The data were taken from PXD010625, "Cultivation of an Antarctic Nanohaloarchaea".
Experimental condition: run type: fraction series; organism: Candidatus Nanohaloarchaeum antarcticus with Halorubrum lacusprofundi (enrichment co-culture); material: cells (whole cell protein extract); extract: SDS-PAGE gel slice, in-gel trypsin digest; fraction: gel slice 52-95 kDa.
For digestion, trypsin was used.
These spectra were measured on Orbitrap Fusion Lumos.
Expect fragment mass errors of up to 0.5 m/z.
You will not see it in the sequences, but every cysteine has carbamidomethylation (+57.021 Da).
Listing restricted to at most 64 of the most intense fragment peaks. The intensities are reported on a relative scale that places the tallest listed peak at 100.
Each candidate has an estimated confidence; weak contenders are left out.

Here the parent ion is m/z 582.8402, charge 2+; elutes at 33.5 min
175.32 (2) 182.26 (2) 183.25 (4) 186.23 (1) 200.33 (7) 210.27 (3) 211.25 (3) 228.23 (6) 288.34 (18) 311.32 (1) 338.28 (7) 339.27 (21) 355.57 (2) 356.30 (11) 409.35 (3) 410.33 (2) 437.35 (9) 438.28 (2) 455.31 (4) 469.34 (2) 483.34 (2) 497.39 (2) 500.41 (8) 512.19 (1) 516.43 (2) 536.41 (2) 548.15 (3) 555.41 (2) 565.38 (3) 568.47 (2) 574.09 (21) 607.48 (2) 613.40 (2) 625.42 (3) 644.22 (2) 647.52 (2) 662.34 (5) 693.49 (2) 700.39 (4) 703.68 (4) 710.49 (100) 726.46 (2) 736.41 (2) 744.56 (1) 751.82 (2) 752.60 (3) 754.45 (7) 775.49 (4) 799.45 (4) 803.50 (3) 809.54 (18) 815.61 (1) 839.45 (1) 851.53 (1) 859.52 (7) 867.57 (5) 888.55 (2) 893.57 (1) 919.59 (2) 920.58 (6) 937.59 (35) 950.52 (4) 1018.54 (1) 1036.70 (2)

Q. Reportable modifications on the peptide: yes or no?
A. No, none.

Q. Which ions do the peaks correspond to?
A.
mz,ion
288.34,y_2+ +IR
500.41,y_4+ +PD
613.40,y_5+ +L
710.49,y_6+ +P
809.54,y_7+ +V
937.59,y_8+ +Q
228.23,b_2+ +QV
356.30,b_3+ +Q
455.31,b_4+ +V
483.34,y_4-NH3+
693.49,y_6-NH3+
919.59,y_8-H2O+
920.58,y_8-NH3+
210.27,b_2-H2O+
211.25,b_2-NH3+
338.28,b_3-H2O+
339.27,b_3-NH3+
437.35,b_4-H2O+
859.52,b_8-H2O+
200.33,a_2+
574.09,prec-H2O++

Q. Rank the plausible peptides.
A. QVQVPLPDIR, 99%